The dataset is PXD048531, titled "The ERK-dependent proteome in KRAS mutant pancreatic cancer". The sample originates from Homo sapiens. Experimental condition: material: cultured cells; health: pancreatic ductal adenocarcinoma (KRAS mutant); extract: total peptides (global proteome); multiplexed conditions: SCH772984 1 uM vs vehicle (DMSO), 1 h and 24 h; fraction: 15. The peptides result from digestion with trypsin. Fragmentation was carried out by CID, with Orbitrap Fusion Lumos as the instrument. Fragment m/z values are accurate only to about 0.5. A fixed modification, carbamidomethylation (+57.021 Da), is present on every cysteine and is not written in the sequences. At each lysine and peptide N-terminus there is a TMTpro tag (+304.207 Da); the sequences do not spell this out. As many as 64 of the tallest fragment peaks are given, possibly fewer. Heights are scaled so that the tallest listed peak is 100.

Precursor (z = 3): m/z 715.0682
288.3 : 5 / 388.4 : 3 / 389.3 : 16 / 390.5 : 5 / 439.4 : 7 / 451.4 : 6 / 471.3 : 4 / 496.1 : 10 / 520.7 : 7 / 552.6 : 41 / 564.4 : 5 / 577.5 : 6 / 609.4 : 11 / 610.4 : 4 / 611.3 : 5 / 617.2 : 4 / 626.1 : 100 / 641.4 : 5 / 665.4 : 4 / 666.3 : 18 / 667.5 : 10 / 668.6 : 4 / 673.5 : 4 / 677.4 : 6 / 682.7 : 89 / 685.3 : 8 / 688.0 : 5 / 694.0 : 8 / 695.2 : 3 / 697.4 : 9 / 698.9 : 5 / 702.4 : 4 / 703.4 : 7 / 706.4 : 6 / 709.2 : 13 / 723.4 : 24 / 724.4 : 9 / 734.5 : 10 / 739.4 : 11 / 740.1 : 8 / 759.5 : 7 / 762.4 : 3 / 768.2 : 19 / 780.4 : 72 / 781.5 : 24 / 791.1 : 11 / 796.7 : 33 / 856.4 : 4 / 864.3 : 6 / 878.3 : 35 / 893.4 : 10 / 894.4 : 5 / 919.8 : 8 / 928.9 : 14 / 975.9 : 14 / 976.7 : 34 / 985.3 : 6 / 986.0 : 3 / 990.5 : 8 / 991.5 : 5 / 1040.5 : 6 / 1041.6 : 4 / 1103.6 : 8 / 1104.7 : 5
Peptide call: TFNLPLLM(ox)LGGGGYTIR, very high, 99%
Mods: oxidation on M8
Theoretical neutral mass: 2142.1832 Da
Precursor error: -0.2 ppm
Intensity explained: 70%
Backbone bonds with an ion: 10 of 16
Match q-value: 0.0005
From protein: Histone deacetylase 2 (HDAC2, Q92769)
Position in protein: 291-307
Species: Homo sapiens
Observed mass: 2142.183 Da
Fragment ions:
288.3 y2
389.3 y3
496.1 b6^2+
520.7 y10^2+
552.6 y4 or b7^2+
577.5 y11^2+
609.4 y5
610.4 y5 M+1
626.1 b8^2+
666.3 y6
682.7 y13^2+ or b9^2+
706.4 y7-17
709.2 p-18^3+
723.4 y7
724.4 y7 M+1
768.2 b12^2+
780.4 y8 or b4
796.7 b13^2+
878.3 b14^2+
893.4 y9
894.4 y9 M+1
919.8 b15-18^2+
928.9 b15^2+
985.3 b16^2+
990.5 b6
991.5 b6 M+1
1040.5 y10
1041.6 y10 M+1
1103.6 b7
1104.7 b7 M+1